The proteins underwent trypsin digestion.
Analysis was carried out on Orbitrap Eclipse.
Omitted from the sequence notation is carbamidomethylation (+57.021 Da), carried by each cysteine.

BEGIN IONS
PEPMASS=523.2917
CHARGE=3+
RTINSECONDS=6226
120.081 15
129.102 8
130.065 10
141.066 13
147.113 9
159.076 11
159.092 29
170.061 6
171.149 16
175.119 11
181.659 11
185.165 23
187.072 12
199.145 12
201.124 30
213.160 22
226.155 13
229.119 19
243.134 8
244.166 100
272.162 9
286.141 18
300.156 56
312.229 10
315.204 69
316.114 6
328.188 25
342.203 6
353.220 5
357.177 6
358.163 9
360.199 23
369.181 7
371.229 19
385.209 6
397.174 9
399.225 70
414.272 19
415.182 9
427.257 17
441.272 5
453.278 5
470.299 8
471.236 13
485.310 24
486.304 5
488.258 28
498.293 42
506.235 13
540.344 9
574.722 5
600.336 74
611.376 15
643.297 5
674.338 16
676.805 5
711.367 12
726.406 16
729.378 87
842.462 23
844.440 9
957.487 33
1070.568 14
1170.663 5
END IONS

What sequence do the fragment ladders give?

The precursor's neutral mass is 1566.853 Da, given m/z 523.2917 and charge 3+.

The y ladder begins at 19.018 (water plus a proton) and is read from the C-terminus:
y1 147.113: +128.095 = K
y2 244.166: +97.053 = P
y3 315.204: +71.038 = A
y4 414.272: +99.068 = V
y5 485.310: +71.038 = A
y6 600.336: +115.026 = D
y7 729.378: +129.042 = E
y8 842.462: +113.084 = L/I
y9 957.487: +115.025 = D
y10 1070.568: +113.081 = L/I
Subtracting the last y ion from MH+: 497.29 = unidentified residues

b series from the N-terminal end, starting value H+ (1.007):
b? 187.072: +186.065 = perhaps W, or A + D, or E + G (order unknown)
b? 300.156: +113.084 = L/I
b? 399.225: +99.069 = V
b? 498.293: +99.068 = V
b? 611.376: +113.083 = L/I
b? 726.406: +115.030 = D

From these steps alone: (186.065 Da)LVVLDLEDAVAPK. Any L could be I.

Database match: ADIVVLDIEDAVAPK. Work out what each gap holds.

186.065 Da is AD, whose residues add up to 186.064.
Total: 1566.850 Da calculated, 1566.853 Da from the precursor.

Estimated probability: 0.99
Matched peaks: 129.102 [y1-H2O] | 147.113 [y1] | 159.076 [a2] | 171.149 [internal VV-CO] | 185.165 [internal IV-CO] | 187.072 [b2] | 199.145 [internal VV] | 201.124 [internal DI-CO] | 213.160 [internal IV] | 226.155 [y2-H2O] | 229.119 [internal DI] | 243.134 [internal IE] | 244.166 [y2] | 272.162 [a3] | 286.141 [internal DAV] | 300.156 [b3] | 312.229 [internal IVV] | 315.204 [y3] | 316.114 [internal EDA] | 328.188 [internal DIV] | 342.203 [internal LDI] | 357.177 [internal DAVA] | 358.163 [internal DIE] | 371.229 [a4] | 399.225 [b4] | 414.272 [y4] | 415.182 [internal EDAV] | 427.257 [internal DIVV] | 441.272 [internal VLDI] | 470.299 [a5] | 485.310 [y5] | 498.293 [b5] | 600.336 [y6] | 611.376 [b6] | 711.367 [y7-H2O] | 726.406 [b7] | 729.378 [y7] | 842.462 [y8] | 957.487 [y9] | 1070.568 [y10]